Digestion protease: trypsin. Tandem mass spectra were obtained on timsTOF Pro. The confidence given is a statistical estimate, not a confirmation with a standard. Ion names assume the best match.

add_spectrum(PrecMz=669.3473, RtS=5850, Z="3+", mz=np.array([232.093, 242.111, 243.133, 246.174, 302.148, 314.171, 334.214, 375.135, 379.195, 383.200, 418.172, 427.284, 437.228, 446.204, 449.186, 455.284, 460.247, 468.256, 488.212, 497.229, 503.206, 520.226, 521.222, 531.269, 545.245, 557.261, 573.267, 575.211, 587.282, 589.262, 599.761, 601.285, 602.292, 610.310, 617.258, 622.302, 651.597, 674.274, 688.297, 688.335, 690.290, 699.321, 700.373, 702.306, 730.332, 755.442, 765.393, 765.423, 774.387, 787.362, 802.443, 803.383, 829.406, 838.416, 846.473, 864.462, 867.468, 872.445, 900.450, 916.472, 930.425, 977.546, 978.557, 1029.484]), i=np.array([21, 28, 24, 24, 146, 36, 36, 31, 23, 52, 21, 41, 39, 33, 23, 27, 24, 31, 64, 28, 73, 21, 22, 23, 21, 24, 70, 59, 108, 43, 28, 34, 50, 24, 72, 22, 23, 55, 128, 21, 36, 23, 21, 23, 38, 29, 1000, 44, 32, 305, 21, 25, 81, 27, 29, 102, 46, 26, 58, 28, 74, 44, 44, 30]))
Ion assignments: 765.39 y7; 787.36 b7; 302.15 internal-PGF; 688.30 b6; 864.46 y8; 573.27 b5; 488.21 internal-LVC[+57.0215]D; 900.45 b8; 383.20 y7++; 977.55 y9; 978.56 y9 13C; 314.17 b3; 375.14 internal-VC[+57.0215]D; 1029.48 b9; 838.42 y15-NH3++; 455.28 internal-VIEL; 243.13 internal-EL
Peptide: AELVC[+57.0215]DVIELVPGFMSVK (prob. 90%)
Modifications: carbamidomethylation on C5; Formula: C90H148N20O27S2; Calculated mass: 2005.0264 Da; Matched intensity: 57%; Cleavages seen: 8 of 17; Order not fixed by the main ion series: A1-L3, V4-C5, P12-K18